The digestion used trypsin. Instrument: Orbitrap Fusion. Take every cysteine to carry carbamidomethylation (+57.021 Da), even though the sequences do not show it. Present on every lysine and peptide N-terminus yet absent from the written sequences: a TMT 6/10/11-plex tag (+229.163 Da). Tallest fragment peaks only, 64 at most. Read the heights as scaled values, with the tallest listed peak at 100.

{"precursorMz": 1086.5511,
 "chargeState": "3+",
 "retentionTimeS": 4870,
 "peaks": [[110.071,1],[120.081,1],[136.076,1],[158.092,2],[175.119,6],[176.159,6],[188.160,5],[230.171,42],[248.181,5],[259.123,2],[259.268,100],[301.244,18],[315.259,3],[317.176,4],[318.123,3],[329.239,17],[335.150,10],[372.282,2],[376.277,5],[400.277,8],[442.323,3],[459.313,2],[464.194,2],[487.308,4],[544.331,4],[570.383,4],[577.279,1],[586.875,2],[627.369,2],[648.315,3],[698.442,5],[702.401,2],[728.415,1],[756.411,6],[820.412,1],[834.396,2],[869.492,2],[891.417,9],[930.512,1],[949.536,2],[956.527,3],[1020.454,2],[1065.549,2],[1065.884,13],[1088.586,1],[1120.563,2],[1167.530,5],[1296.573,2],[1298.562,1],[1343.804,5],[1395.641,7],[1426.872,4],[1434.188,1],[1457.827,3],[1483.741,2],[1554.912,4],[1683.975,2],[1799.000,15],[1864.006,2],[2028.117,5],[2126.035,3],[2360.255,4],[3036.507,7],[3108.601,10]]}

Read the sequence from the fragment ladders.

Precursor m/z = 1086.5511, charge = 3+, neutral mass = 3256.631 Da.

In the y series, reading runs from the C-terminus and begins at water plus a proton (19.018):
y1 175.119: +156.101 = R
y2 335.150: +160.031 = C(+57.02)
y3 464.194: +129.044 = E
y4 577.279: +113.085 = L/I
y5 648.315: +71.036 = A
y6 834.396: +186.081 = W
y7 891.417: +57.021 = G
y8 1020.454: +129.037 = E
y9 1167.530: +147.076 = F
y10 1296.573: +129.043 = E
y11 1395.641: +99.068 = V
Last y ion to whole peptide (MH+): 1862.00 = an open gap

The b ladder begins at 1.007 (a proton) and is read from the N-terminus:
b1 329.239: +328.232 = V with the terminal +229.16
b2 400.277: +71.038 = A
b3 487.308: +87.031 = S
b4 544.331: +57.023 = G
b6 820.412: +276.081 = a mass that would fit E + M(+15.99)

Across the two ladders, b 820.412 to the complement of y 1395.641: 1042.59 = an open gap

That gives VASG{276.081}{1042.59}VEFEGWALECR; these steps do not settle the rest. Any L could be I.

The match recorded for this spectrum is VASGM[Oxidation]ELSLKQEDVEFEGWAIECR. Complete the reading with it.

M[Oxidation]E accounts for the 276.081 gap (calc. 276.078).
LSLK[TMT6plex]QED accounts for the 1042.59 gap (calc. 1042.586).
Calculated mass 3256.615 Da; observed 3256.631 Da.

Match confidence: 0.99
Annotation: immonium F = 120.081, y1-NH3 = 158.092, y1 = 175.119, cleaved tag = 230.171, a1 = 301.244, y2-NH3 = 318.123, b1 = 329.239, y2 = 335.150, a2 = 372.282, b2 = 400.277, a3 = 459.313, y3 = 464.194, b3 = 487.308, b4 = 544.331, y4 = 577.279, b5-CH4SO = 627.369, y5 = 648.315, b6-CH4SO = 756.411, b6 = 820.412, y6 = 834.396, b7-CH4SO = 869.492, y7 = 891.417, b8-CH4SO = 956.527, y8 = 1020.454, y9 = 1167.530, y10 = 1296.573, y11 = 1395.641, b10-CH4SO = 1426.872, b12-CH4SO = 1683.975, b13-CH4SO = 1799.000, b18-CH4SO = 2360.255